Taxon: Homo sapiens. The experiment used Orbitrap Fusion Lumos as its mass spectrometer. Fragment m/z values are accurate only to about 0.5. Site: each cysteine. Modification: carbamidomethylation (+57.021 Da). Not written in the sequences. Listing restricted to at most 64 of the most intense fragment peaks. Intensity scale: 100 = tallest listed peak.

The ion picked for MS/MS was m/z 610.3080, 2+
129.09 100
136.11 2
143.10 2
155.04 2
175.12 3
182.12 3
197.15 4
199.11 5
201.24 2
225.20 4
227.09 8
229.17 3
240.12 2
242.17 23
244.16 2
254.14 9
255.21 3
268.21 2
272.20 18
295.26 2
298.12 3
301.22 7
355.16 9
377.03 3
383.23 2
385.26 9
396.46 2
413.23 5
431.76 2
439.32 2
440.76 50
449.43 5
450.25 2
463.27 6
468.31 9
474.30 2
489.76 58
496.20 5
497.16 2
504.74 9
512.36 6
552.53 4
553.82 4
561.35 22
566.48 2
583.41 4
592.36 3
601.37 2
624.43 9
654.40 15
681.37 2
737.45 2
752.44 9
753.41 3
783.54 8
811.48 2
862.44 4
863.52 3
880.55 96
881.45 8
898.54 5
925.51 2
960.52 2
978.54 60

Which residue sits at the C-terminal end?
R, that is, arginine.

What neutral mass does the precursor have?
1218.601 Da, obtained as 2 × (m/z − 1.00728).

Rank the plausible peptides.
LKPEADT[+79.9663]LPR (very strong)

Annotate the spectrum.
y1 175.12
b2-NH3 225.20
b2 242.17
y2-H2O 254.14
y2 272.20
y3 385.26
y8-H3PO4^2 440.76
b4 or y4-H3PO4 468.31
b9-H3PO4^2 474.30
y8^2 489.76
y9-H3PO4^2 504.74
y9^2 553.82
precursor-H3PO4^2 561.35
y5-H3PO4 583.41
precursor-H2O^2 601.37
b6 or y6-H3PO4 654.40
y5 681.37
b7-H3PO4 737.45
y6 752.44
y6 isotope 753.41
y7-H3PO4 783.54
y8-H3PO4 880.55
y7 881.45
y8-H2O 960.52
y8 978.54

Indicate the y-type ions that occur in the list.
y1, y2, y3, y5, y6, y7, y8 and y9.

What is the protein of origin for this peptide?
Hepatic and glial cell adhesion molecule (HEPACAM, Q14CZ8), residues 289 to 298.